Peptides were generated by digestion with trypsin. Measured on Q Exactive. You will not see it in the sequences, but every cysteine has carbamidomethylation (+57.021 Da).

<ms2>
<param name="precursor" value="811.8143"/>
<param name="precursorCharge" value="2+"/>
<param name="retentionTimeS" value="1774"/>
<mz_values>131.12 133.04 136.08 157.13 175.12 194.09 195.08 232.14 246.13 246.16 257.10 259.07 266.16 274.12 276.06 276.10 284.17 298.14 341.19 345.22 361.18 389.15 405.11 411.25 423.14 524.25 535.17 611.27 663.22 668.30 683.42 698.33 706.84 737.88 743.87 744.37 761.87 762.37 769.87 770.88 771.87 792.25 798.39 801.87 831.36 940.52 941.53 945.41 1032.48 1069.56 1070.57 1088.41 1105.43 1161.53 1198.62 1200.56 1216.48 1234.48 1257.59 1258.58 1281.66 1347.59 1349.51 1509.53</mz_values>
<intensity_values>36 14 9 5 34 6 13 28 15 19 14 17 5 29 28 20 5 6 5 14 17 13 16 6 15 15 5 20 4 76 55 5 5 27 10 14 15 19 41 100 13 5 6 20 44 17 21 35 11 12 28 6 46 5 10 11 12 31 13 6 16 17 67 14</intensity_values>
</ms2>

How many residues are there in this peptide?
Residue count: 13.

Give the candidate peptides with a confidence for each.
- ICDECNYGSYEGR (0.99)

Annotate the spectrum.
133.04: imm. C(cam); 136.08: imm. Y; 175.12: y1; 232.14: y2; 246.13: a2; 274.12: b2; 276.06: int CD; 361.18: y3; 389.15: b3; 405.11: int CDE; 524.25: y4; 611.27: y5; 668.30: y6; 831.36: y7; 945.41: y8; 1088.41: y9-NH3; 1105.43: y9; 1216.48: y10-H2O; 1234.48: y10; 1349.51: y11; 1509.53: y12
Likely interfering peptide: QM(ox)M(ox)QEEQPLQVAR [z=2] - 246.16: y2; 276.10: b2; 345.22: y3; 423.14: b3; 683.42: y6; 940.52: y8; 1069.56: y9